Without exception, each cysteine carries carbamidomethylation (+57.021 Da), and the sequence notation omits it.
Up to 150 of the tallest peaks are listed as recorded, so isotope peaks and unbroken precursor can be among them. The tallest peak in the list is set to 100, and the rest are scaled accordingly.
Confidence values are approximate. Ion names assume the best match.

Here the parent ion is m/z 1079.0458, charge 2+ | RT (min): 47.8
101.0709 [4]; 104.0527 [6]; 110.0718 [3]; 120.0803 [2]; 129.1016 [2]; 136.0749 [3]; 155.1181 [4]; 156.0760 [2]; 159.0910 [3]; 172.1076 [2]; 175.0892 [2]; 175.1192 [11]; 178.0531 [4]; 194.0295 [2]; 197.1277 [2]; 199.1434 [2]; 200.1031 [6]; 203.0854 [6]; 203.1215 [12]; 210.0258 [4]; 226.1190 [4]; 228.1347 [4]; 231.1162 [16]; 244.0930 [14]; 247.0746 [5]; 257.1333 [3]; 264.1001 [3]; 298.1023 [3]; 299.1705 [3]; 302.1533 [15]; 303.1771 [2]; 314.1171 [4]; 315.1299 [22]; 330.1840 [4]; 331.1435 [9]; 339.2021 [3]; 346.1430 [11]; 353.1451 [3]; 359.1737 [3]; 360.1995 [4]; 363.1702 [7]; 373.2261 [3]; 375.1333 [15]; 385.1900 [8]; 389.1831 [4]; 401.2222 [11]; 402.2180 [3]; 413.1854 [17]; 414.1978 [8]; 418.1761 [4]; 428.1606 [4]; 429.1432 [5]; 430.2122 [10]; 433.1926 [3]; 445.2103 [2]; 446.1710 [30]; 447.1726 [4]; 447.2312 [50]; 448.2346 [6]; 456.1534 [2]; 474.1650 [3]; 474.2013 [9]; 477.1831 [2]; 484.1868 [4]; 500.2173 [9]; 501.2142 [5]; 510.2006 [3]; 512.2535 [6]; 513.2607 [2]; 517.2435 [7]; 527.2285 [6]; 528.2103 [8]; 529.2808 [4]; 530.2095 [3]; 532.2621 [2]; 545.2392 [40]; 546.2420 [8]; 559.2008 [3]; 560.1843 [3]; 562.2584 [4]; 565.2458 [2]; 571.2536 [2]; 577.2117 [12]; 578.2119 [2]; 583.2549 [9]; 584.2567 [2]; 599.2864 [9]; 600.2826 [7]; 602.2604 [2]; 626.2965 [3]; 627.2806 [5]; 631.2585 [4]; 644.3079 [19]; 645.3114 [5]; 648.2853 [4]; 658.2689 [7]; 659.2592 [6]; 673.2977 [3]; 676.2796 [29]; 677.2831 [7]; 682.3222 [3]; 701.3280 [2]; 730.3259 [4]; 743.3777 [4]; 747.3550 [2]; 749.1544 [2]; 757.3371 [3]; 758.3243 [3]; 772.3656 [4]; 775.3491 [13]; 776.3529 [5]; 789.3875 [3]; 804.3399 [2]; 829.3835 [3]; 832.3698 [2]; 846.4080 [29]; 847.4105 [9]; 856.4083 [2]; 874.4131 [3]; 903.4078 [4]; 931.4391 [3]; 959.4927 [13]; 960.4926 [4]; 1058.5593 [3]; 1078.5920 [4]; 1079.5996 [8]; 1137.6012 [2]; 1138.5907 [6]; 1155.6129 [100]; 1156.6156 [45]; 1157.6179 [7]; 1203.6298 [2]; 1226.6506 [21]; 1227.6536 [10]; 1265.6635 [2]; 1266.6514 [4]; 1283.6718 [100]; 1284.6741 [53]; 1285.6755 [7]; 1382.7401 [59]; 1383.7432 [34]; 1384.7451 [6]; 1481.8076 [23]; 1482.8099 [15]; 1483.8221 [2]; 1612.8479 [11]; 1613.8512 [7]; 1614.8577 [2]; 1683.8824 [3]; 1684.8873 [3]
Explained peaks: 175.12 -> y1, 303.18 -> y3, 360.20 -> y4, 447.23 -> y5, 562.26 -> y6, 789.39 -> y8, 846.41 -> y9, 959.49 -> y10, 1058.56 -> y11, 1155.61 -> y12, 1226.65 -> y13, 1283.67 -> y14, 1382.74 -> y15, 1612.85 -> y17, 1683.88 -> y18, 231.12 -> b2, 346.14 -> b3, 474.20 -> b4, 545.24 -> b5, 676.28 -> b6, 775.35 -> b7, 874.41 -> b8, 931.44 -> b9, 772.37 -> y8-NH3, 829.38 -> y9-NH3, 1137.60 -> y12-H2O, 1138.59 -> y12-NH3, 1265.66 -> y14-H2O, 1266.65 -> y14-NH3, 527.23 -> b5-H2O, 528.21 -> b5-NH3, 658.27 -> b6-H2O, 659.26 -> b6-NH3, 757.34 -> b7-H2O, 758.32 -> b7-NH3, 856.41 -> b8-H2O, 203.12 -> a2, 517.24 -> a5, 648.29 -> a6, 747.36 -> a7, 172.11 -> int QA-CO, 175.09 -> int AM-CO, 197.13 -> int PV, 199.14 -> int VV, 200.10 -> int QA, 203.09 -> int AM, 226.12 -> int GAP, 228.13 -> int LN, 244.09 -> int DQ, 247.07 -> int MD, 302.15 -> int AMV, 315.13 -> int DQA, 330.18 -> int MVV, 331.14 -> int QAM, 375.13 -> int MDQ, 401.22 -> int AMVV, 430.21 -> int QAMV, 446.17 -> int MDQA, 101.07 -> Q immonium, 104.05 -> M immonium, 447.17 -> int MDQA iso1, 448.23 -> y5 iso1, 546.24 -> b5 iso1, 677.28 -> b6 iso1, 776.35 -> b7 iso1, 847.41 -> y9 iso1, 960.49 -> y10 iso1, 1156.62 -> y12 iso1, 1157.62 -> y12 iso2, 1227.65 -> y13 iso1, 1284.67 -> y14 iso1, 1285.68 -> y14 iso2, 1383.74 -> y15 iso1, 1384.75 -> y15 iso2, 1613.85 -> y17 iso1, 1614.86 -> y17 iso2, 1684.89 -> y18 iso1
Candidate: VMDQAMVVGAPVIGLNDSGGAR
Probability: 99%
Formula: C90H153N27O30S2
Error: +2.4 ppm
Cleavages seen: 18 of 21
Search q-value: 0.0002
Measured neutral mass: 2156.077 Da
Order taken from the database: V1-M2, L15-N16, G20-A21

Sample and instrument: The sample comes from Macrostomum lignano. Recorded for this sample: strain: DV1; material: tail tissue; extract: deglycosylated. The sample was digested using trypsin. Instrument: Q Exactive, HCD.